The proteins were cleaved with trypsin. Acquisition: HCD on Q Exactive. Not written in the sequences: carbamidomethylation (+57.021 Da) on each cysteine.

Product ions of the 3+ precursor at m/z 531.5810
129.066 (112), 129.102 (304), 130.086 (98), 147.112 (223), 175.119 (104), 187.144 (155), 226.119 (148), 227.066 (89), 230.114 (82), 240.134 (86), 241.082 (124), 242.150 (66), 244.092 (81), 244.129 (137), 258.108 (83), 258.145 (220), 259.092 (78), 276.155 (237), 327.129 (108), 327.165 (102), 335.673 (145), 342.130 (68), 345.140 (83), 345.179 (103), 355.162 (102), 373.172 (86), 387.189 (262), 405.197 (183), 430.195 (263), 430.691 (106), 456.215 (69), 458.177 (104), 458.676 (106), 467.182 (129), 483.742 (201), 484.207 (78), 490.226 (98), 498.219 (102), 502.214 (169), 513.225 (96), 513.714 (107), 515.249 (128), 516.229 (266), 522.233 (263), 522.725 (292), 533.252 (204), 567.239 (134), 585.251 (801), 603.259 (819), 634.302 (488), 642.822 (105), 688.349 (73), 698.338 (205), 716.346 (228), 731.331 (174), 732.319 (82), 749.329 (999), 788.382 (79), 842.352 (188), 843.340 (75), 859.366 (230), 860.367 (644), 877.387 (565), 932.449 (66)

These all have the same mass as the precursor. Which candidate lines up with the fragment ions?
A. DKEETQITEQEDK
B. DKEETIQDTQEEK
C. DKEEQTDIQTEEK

Option B.

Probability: 99%
Explained peaks: 147.112 [y1+], 276.155 [y2+], 405.197 [y3+], 533.252 [y4+], 634.302 [y5+], 749.329 [y6+], 877.387 [y7+], 244.129 [b2+], 373.172 [b3+], 502.214 [b4+], 603.259 [b5+], 716.346 [b6+], 129.102 [y1-H2O+], 130.086 [y1-NH3+], 258.145 [y2-H2O+], 387.189 [y3-H2O+], 515.249 [y4-H2O+], 516.229 [y4-NH3+], 860.367 [y7-NH3+], 430.195 [y7-H2O++], 226.119 [b2-H2O+], 355.162 [b3-H2O+], 484.207 [b4-H2O+], 585.251 [b5-H2O+], 698.338 [b6-H2O+], 522.233 [b9-NH3++], 345.179 [a3+], 688.349 [a6+], 230.114 [int(TQ)], 241.082 [int(EE-H2O)], 242.150 [int(IQ)], 244.092 [int(QD)], 258.108 [int(QE)], 259.092 [int(EE)], 327.129 [int(QDT-H2O)], 345.140 [int(QDT)]